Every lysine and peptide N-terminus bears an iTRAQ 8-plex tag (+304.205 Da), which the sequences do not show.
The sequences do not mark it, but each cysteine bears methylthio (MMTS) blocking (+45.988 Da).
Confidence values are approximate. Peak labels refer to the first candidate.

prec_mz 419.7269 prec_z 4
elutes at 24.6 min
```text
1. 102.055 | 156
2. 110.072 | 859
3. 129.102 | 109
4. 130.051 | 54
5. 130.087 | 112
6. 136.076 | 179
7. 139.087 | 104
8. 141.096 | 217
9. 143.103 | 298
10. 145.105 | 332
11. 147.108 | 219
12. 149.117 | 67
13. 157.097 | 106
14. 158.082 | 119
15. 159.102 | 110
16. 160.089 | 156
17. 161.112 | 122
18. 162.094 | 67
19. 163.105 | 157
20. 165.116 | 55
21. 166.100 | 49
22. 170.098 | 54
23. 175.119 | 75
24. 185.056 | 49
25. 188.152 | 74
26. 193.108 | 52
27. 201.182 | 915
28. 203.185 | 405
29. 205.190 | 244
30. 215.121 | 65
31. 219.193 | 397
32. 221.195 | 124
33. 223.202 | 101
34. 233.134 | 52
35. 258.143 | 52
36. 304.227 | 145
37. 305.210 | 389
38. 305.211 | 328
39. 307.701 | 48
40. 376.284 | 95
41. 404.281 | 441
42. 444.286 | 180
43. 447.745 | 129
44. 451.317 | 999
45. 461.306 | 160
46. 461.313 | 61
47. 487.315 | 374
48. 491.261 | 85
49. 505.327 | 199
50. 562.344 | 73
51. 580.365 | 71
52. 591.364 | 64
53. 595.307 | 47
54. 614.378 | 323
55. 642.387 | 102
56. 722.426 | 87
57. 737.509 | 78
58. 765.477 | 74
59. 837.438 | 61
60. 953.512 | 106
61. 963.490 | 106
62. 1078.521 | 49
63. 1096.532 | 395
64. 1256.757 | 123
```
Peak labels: 451.317 y1 +K, 580.365 y2 +E, 461.313 b1 +R, 722.426 b3 +FN, 837.438 b4 +D, 447.745 b5++ +G, 491.261 b6++ +S, 1096.532 b7 +D, 562.344 y2-H2O, 591.364 b2-NH3, 963.490 b6-H2O, 1078.521 b7-H2O, 102.055 imm(E), 305.211 tag ion
Interpretation: RFNDGSDEK 99%
Error: -0.1 ppm
Share of listed intensity explained: 23%
Bond coverage: 7 of 8
Source protein: ATP synthase F(1) complex subunit alpha, mitochondrial (ATP5F1A, P25705)
Position in protein: 231-239
Protein's organism: Homo sapiens
Observed mass: 1674.878 Da

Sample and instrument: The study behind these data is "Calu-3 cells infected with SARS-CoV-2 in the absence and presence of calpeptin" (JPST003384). Sample origin: Homo sapiens. The sample: strain: Calu-3; material: cells. Enzyme used for proteolysis: trypsin. The peptides were measured on TripleTOF 5600.